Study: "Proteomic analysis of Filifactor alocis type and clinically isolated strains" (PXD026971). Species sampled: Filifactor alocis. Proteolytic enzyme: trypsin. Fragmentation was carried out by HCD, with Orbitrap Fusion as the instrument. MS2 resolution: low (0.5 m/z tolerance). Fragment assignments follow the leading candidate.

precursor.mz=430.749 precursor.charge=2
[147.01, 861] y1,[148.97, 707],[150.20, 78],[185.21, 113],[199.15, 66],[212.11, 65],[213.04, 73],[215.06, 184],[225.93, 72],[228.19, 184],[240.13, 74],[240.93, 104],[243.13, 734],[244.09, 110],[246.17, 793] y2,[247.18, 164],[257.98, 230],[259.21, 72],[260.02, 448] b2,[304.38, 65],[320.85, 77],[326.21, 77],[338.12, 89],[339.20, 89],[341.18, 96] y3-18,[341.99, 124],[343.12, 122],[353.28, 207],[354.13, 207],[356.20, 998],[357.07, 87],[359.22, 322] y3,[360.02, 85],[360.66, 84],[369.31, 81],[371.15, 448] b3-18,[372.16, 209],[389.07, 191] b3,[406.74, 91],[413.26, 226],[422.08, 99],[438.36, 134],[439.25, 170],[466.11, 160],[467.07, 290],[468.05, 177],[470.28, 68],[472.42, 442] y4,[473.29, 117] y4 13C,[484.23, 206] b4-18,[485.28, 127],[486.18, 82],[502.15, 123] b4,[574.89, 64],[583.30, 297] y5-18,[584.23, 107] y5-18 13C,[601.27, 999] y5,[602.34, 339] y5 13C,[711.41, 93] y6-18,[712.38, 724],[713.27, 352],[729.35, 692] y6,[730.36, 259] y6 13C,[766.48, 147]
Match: MQELIVK (confident, 99%)
Formula: C38H69N9O11S
Calculated monoisotopic mass: 859.4837 Da
Explained intensity: 44%
Cleavages seen: 6 of 6
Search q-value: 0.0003
Protein's organism: Filifactor alocis
Precursor neutral mass: 859.483 Da
Order taken from the database: none